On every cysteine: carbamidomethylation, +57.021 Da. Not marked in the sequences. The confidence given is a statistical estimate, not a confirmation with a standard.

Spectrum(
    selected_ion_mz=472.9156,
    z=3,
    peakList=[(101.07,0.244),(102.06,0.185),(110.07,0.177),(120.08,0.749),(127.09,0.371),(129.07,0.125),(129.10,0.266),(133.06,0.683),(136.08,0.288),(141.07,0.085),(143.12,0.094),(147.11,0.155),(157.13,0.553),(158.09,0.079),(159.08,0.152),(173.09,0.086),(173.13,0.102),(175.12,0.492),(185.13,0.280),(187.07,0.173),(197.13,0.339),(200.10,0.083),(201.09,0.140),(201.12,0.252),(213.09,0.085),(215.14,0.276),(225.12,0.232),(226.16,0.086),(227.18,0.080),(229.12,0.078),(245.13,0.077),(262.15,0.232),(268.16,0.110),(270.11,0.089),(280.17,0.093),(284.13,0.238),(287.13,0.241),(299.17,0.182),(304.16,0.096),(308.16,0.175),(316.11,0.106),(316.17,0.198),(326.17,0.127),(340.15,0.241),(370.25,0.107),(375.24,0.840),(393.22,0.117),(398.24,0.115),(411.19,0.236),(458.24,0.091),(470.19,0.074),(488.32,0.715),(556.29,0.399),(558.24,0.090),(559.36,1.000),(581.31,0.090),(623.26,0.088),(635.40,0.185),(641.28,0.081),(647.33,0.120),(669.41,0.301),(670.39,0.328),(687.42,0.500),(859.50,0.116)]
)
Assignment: ELDAETAQAIISR
Certainty: 99%
Alternatives: -
Modified residues: none
Molecular formula: C59H101N17O23
Precursor mass error: -0.5 ppm
Bond coverage: 7 of 12
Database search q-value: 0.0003
Residues whose order the peaks leave open: E1-E5, T6-A7
Labelled peaks:
101.07 imm Q
102.06 a1
157.13 int AI-CO
158.09 y1-NH3
159.08 int DA-CO
173.09 int TA
173.13 int IS-CO
175.12 y1
185.13 int AI
187.07 int DA
200.10 int AQ
201.09 int AE
201.12 int IS
215.14 a2
225.12 b2-H2O
227.18 int II
229.12 int LD
245.13 y2-NH3
262.15 y2
316.11 int DAE
340.15 b3-H2O
375.24 y3
411.19 b4-H2O
488.32 y4
558.24 b5
559.36 y5
641.28 b6-H2O
669.41 y6-H2O
670.39 y6-NH3
687.42 y6
859.50 y8

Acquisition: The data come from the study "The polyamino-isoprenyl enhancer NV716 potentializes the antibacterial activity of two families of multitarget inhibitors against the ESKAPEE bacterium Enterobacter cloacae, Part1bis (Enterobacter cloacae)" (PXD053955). Organism of origin: Enterobacter cloacae. The sample: strain: ATCC 23355; material: cell lysate; extract: streptavidin enrichment of click-labelled proteins. Digestion: trypsin. Instrument: Q Exactive Plus. Charge deconvolution was applied to those fragments whose charge was readable.